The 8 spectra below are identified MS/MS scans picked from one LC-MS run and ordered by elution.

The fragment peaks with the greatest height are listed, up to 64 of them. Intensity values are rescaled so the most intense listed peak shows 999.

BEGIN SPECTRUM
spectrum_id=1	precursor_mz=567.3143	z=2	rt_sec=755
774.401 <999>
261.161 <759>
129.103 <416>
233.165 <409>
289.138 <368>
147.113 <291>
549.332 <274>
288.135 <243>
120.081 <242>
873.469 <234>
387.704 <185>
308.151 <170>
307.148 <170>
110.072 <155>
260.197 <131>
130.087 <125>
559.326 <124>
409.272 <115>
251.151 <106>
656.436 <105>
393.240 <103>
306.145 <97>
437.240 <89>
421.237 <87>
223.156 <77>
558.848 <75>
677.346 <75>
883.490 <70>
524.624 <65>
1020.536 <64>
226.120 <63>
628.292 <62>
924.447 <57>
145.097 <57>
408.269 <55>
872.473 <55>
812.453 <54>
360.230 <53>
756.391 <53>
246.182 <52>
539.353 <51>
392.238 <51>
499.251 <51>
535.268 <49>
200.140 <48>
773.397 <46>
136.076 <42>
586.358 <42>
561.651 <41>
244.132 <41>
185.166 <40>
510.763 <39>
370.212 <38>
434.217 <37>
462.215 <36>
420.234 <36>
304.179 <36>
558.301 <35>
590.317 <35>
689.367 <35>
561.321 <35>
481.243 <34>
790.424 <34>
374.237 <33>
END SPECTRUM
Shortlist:
  IFVPSGKEEK	99%
Annotation: [(120.081, "imm. F"), (129.103, "y1-H2O"), (130.087, "y1-NH3"), (147.113, "y1"), (233.165, "a2"), (261.161, "b2"), (360.230, "b3"), (370.212, "internal-PSGK"), (387.704, "y7++"), (437.240, "y8++"), (499.251, "internal-PSGKE"), (590.317, "y5"), (628.292, "internal-PSGKEE"), (677.346, "y6"), (756.391, "y7-H2O"), (774.401, "y7"), (873.469, "y8"), (1020.536, "y9")]

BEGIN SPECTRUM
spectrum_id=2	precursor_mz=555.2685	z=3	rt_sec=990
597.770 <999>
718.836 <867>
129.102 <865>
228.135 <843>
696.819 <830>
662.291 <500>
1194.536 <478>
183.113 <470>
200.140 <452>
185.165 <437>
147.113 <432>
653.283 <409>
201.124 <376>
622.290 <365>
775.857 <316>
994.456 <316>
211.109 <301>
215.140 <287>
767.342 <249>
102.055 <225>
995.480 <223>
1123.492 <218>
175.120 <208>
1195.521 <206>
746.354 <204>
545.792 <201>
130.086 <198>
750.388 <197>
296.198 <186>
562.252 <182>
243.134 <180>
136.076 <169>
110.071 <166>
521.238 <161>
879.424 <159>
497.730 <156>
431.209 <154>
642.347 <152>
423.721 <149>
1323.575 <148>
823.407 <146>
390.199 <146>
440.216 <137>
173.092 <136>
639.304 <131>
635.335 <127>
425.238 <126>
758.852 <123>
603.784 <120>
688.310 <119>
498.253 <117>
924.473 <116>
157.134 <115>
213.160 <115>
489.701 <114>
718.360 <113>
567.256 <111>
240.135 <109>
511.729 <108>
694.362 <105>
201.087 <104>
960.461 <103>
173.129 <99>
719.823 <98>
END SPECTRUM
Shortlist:
  LNLEAEDEKTMNEK	99%
Annotation: [(102.055, "imm. E"), (129.102, "y1-H2O"), (130.086, "y1-NH3"), (147.113, "y1"), (173.092, "internal-EA-CO"), (200.140, "a2"), (201.087, "internal-EA"), (211.109, "b2-NH3"), (215.140, "internal-LE-CO"), (228.135, "b2"), (243.134, "internal-LE"), (390.199, "y3"), (431.209, "y7-H2O++"), (440.216, "y7++"), (497.730, "y8++"), (521.238, "y4"), (562.252, "y9++"), (597.770, "y10++"), (622.290, "y5"), (653.283, "y11-H2O++"), (662.291, "y11++"), (718.836, "y12++"), (750.388, "y6"), (775.857, "y13++"), (879.424, "y7"), (994.456, "y8"), (1123.492, "y9"), (1194.536, "y10"), (1323.575, "y11")]

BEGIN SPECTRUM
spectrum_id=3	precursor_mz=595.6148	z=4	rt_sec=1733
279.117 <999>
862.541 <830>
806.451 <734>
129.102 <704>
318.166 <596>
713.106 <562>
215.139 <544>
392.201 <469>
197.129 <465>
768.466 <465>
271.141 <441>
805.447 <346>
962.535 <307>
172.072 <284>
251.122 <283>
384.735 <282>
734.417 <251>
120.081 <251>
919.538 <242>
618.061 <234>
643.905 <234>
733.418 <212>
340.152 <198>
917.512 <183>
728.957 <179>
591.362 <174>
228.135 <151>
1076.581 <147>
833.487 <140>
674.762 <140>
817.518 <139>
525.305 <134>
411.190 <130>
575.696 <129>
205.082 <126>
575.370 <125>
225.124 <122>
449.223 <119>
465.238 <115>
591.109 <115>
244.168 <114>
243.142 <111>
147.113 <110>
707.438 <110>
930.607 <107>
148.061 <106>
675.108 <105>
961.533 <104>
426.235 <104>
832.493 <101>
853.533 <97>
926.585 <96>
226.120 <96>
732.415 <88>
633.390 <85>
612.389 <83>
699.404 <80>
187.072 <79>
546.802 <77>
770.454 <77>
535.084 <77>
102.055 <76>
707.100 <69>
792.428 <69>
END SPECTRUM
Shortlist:
  EIDAVKPGLGLVEKLALTKKEK	90%
Annotation: [(102.055, "a1"), (129.102, "y1-H2O"), (147.113, "y1"), (215.139, "a2"), (225.124, "b2-H2O"), (228.135, "internal-GLG"), (340.152, "b3-H2O"), (411.190, "b4-H2O"), (535.084, "y20++++"), (575.370, "y16+++"), (591.109, "precursor-H2O++++"), (591.362, "precursor-NH3++++"), (618.061, "y17+++"), (633.390, "y5"), (643.905, "y11++"), (674.762, "y19+++"), (713.106, "y20+++"), (728.957, "y13++"), (792.428, "b8-H2O"), (817.518, "y7"), (853.533, "y16-H2O++"), (862.541, "y16++"), (926.585, "y17++"), (930.607, "y8"), (962.535, "b10-H2O")]

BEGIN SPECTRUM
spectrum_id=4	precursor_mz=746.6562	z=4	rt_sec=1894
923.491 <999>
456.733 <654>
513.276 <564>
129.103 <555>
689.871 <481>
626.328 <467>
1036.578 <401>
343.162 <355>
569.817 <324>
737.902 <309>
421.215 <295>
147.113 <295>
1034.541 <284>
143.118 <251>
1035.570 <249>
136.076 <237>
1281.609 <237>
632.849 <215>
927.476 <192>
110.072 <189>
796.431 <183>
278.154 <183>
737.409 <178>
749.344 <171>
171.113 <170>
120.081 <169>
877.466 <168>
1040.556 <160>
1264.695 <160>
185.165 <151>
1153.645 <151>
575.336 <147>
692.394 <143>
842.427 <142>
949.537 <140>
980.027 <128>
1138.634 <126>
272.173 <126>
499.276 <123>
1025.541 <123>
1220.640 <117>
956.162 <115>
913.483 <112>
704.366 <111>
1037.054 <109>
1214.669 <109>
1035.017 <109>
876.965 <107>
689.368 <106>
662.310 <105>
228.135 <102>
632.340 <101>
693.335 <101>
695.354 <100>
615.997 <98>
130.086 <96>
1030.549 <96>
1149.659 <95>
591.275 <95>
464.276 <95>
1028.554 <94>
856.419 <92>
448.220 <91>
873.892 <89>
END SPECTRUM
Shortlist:
  KEDAIFHALLPGGSEHKLLMGIPQEPR	90%
Annotation: [(110.072, "imm. H"), (120.081, "imm. F"), (143.118, "internal-GI-CO"), (171.113, "internal-GI"), (272.173, "y2"), (421.215, "b7++"), (448.220, "b8-NH3++"), (456.733, "b8++"), (513.276, "b9++"), (569.817, "b10++"), (615.997, "y17+++"), (626.328, "y5"), (704.366, "b6"), (796.431, "y7"), (923.491, "y17++"), (927.476, "y8"), (980.027, "y18++"), (1025.541, "b9"), (1036.578, "y19++"), (1040.556, "y9"), (1138.634, "b10"), (1153.645, "y10"), (1264.695, "y11-NH3")]

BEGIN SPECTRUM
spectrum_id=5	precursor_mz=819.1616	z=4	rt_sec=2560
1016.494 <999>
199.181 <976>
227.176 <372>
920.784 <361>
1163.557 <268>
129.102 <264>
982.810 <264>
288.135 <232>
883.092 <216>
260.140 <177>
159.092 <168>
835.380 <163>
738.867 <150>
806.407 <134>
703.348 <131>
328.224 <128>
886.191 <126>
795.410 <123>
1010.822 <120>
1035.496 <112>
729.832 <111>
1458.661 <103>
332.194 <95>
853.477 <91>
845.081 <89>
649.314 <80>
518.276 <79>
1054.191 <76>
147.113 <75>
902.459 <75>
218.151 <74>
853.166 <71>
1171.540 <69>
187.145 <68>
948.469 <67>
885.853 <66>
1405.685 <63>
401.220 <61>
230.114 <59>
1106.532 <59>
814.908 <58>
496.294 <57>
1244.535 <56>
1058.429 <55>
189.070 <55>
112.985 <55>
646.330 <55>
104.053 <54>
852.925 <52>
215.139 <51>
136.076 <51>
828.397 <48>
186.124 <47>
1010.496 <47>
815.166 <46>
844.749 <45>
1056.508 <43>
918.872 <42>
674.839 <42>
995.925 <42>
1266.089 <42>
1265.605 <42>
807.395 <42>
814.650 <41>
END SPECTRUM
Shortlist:
  LITWLDDLRNDDVDIAGGKGASLGEMWNAK	99%
Annotation: [(104.053, "imm. M"), (129.102, "y1-H2O"), (147.113, "y1"), (159.092, "imm. W"), (186.124, "internal-GK"), (187.145, "internal-IT-CO"), (199.181, "a2"), (215.139, "internal-IT"), (218.151, "y2"), (227.176, "b2"), (260.140, "internal-TW-CO"), (288.135, "internal-TW"), (328.224, "b3"), (332.194, "y3"), (401.220, "internal-ITW"), (496.294, "b4-H2O"), (518.276, "y4"), (646.330, "y12++"), (649.314, "y5"), (674.839, "y13++"), (703.348, "y14++"), (738.867, "y15++"), (795.410, "y16++"), (806.407, "y23+++"), (814.908, "precursor-NH3++++"), (815.166, "precursor-NH3++++ isotope"), (835.380, "y7"), (844.749, "y24+++"), (845.081, "y24+++ isotope"), (852.925, "y17++"), (883.092, "y25+++"), (902.459, "y18++"), (920.784, "y26+++"), (948.469, "y8"), (982.810, "y27+++"), (1016.494, "y28+++"), (1035.496, "y9"), (1054.191, "y29+++"), (1106.532, "y10"), (1163.557, "y11"), (1405.685, "y14")]

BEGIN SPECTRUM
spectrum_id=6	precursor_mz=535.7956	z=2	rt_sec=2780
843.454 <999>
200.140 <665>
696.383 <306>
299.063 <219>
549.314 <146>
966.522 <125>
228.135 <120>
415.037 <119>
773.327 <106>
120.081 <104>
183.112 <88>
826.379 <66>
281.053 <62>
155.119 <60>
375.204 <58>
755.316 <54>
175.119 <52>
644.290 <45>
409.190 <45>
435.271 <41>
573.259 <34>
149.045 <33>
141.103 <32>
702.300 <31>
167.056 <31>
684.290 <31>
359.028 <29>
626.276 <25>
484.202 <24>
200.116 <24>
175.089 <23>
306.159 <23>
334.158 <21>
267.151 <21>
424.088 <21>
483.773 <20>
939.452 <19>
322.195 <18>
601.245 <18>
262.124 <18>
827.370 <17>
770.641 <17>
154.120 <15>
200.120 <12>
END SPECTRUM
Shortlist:
  NIFFNLFR	99%
Annotation: [(120.081, "imm. F"), (175.119, "y1"), (200.140, "a2"), (228.135, "b2"), (375.204, "b3"), (409.190, "internal-FFN"), (435.271, "y3"), (549.314, "y4"), (696.383, "y5"), (843.454, "y6")]

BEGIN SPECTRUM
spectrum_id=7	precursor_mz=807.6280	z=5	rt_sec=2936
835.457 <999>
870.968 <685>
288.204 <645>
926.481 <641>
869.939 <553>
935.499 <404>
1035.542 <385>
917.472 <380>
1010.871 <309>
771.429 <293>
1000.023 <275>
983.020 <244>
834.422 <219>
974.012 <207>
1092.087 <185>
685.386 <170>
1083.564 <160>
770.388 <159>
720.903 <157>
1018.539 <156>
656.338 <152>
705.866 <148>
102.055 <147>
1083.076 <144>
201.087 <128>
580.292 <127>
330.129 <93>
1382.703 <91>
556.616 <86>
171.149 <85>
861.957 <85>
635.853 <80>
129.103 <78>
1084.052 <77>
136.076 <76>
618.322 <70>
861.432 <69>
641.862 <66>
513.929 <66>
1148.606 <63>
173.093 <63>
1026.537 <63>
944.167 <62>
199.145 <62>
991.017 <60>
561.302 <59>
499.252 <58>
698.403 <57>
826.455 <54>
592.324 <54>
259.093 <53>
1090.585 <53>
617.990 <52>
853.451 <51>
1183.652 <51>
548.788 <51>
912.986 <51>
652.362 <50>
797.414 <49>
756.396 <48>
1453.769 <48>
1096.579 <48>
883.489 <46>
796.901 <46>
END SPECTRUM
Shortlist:
  MVKHGVVMDVTNVEQALIAEEAGATAVMALERVPADIR	99%
Annotation: [(102.055, "imm. E"), (171.149, "internal-VV-CO"), (173.093, "internal-AT"), (199.145, "internal-VV"), (201.087, "internal-AE"), (259.093, "internal-EE"), (288.204, "y2"), (330.129, "internal-AEE"), (499.252, "b9++"), (513.929, "b14+++"), (548.788, "b10++"), (556.616, "b15+++"), (580.292, "b16+++"), (617.990, "b17+++"), (618.322, "b17+++ isotope"), (635.853, "y11++"), (652.362, "b6"), (656.338, "b12++"), (685.386, "y12++"), (705.866, "b13++"), (720.903, "y13++"), (770.388, "b14++"), (771.429, "y14++"), (826.455, "y16-H2O++"), (834.422, "b15++"), (835.457, "y16++"), (861.432, "b16-NH3++"), (869.939, "b16++"), (870.968, "y17++"), (917.472, "b17-H2O++"), (926.481, "b17++"), (935.499, "y18++"), (974.012, "b18-H2O++"), (983.020, "b18++"), (991.017, "y19-H2O++"), (1000.023, "y19++"), (1018.539, "b19++"), (1026.537, "y20-H2O++"), (1035.542, "y20++"), (1083.076, "b20++"), (1083.564, "y21-NH3++"), (1092.087, "y21++"), (1096.579, "b10"), (1382.703, "b27++")]

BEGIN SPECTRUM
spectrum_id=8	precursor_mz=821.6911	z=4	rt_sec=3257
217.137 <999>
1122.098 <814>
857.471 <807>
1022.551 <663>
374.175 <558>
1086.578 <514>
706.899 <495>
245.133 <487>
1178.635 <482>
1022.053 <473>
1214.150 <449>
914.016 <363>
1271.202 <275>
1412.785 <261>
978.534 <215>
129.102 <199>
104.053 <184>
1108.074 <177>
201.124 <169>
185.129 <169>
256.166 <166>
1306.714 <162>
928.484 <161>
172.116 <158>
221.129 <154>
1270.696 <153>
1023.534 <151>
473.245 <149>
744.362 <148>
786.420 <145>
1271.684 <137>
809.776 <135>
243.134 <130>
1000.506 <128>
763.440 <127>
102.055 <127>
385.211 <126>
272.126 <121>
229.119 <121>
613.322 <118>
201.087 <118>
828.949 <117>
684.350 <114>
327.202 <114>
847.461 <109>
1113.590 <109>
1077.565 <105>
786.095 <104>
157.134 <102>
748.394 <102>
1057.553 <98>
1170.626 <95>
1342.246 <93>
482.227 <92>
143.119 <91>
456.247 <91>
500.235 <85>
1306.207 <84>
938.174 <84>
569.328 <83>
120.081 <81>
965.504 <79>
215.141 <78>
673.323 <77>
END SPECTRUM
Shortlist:
  MLEVEAALALAESELGMIPKEAAEEINRKK	99%
Annotation: [(102.055, "imm. E"), (104.053, "imm. M"), (129.102, "y1-H2O"), (157.134, "internal-AL-CO"), (185.129, "internal-AL"), (201.087, "internal-EA"), (201.124, "internal-EV-CO"), (215.141, "internal-LE-CO"), (217.137, "a2"), (229.119, "internal-EV"), (243.134, "internal-LE"), (245.133, "b2"), (256.166, "internal-AAL"), (272.126, "internal-EAA"), (327.202, "internal-AALA"), (374.175, "b3"), (385.211, "internal-EAAL"), (473.245, "b4"), (673.323, "b6"), (706.899, "y12++"), (744.362, "b7"), (748.394, "y20+++"), (763.440, "y13++"), (786.095, "y21+++"), (809.776, "y22+++"), (828.949, "y14++"), (847.461, "y23+++"), (857.471, "y15++"), (914.016, "y16++"), (928.484, "b9"), (978.534, "y17++"), (1022.053, "y18++"), (1022.551, "y18++ isotope"), (1077.565, "y19-H2O++"), (1086.578, "y19++"), (1113.590, "b21++"), (1122.098, "y20++"), (1170.626, "y10-NH3"), (1178.635, "y21++"), (1214.150, "y22++"), (1270.696, "y23++"), (1271.202, "y23++ isotope"), (1306.207, "y24++"), (1306.714, "y24++ isotope"), (1412.785, "y12")]

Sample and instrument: Organisms in this study: Nitratidesulfovibrio vulgaris str. Hildenborough and Methanococcus maripaludis S2. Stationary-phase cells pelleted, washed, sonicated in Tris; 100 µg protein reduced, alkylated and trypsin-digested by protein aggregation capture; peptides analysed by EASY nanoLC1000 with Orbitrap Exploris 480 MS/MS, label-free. Sample conditions: treatment: monoculture; material: whole cells; medium: CCMA medium, anaerobic, 37 °C; time: stationary phase. Protease: trypsin. Fragmentation was carried out by HCD, with Orbitrap Exploris 480 as the instrument.